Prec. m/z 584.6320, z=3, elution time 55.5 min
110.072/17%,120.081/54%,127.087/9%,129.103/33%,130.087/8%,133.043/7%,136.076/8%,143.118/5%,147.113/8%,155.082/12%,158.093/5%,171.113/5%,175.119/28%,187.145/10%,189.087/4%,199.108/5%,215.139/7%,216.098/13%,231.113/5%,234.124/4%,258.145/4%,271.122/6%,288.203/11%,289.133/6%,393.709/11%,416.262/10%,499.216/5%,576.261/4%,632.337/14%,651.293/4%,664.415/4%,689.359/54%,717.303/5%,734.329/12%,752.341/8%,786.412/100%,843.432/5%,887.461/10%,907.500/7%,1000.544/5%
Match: C[Carbamidomethyl]KSQFTITPGSEQIR
Reliability: firm
Modified residues: carbamidomethylation on C1
Chemical formula: C74H122N22O25S
Theoretical neutral mass: 1750.8672 Da
Precursor error: +4.0 ppm
Cleavages seen: 10 of 14
From protein: Aconitate hydratase, mitochondrial (Aco2, Q99KI0)
Protein positions: 410-424
Residues the ladder does not order: C1-K2, S3-F5, S11-E12
Interpreted peaks: y1 = 175.12, y2 = 288.20, y3 = 416.26, y5 = 632.34, y6 = 689.36, y7 = 786.41, y7(2+) = 393.71, y8 = 887.46, y9 = 1000.54, b2 = 289.13, b5 = 651.29, b6 = 752.34, y1-NH3 = 158.09, b2-H2O = 271.12, b6-H2O = 734.33, a1 = 133.04, int(PG-CO) = 127.09, int(PG) = 155.08, int(TP-CO) = 171.11, int(TI-CO) = 187.15, int(TP) = 199.11, int(TI) = 215.14, int(SQ) = 216.10, int(PGSEQ) = 499.22, immonium F = 120.08

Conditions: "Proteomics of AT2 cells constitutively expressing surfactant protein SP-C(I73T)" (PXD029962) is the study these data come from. Sample species: Mus musculus. Conditions of this sample: strain: C57BL/6J; material: isolated lung alveolar type 2 cells; genotype: wild type (WT/CreERT). Proteins were proteolysed with trypsin. Acquisition: HCD on Q Exactive HF.